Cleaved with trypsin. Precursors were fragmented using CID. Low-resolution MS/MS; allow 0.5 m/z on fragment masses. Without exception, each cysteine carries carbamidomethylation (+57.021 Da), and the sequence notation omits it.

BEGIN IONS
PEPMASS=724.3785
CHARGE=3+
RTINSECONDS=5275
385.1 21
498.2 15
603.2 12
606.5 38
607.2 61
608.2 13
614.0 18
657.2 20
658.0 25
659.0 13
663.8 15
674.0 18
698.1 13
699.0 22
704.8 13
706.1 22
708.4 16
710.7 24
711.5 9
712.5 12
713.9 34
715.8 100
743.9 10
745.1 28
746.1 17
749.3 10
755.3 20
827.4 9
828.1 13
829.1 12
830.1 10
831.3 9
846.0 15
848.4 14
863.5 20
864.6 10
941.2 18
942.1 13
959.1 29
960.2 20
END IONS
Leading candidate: ESIDSSQVIPAWLSCLPIR - 90%
Explained intensity: 38% | Precursor neutral mass: 2170.114 Da | Residues whose order the peaks leave open: E1-V8, P10-W12, P17-R19
Annotation: 607.2 (y10(2+)) | 713.9 (b13(2+)) | 959.1 (b9) | 745.1 (y6) | 658.0 (y5) | 385.1 (y3) | 960.2 (b9 M+1) | 657.2 (b12(2+)) | 746.1 (y6 M+1) | 498.2 (y4) | 846.0 (b8) | 828.1 (b8-18 or b15-18(2+)) | 659.0 (y5 M+1)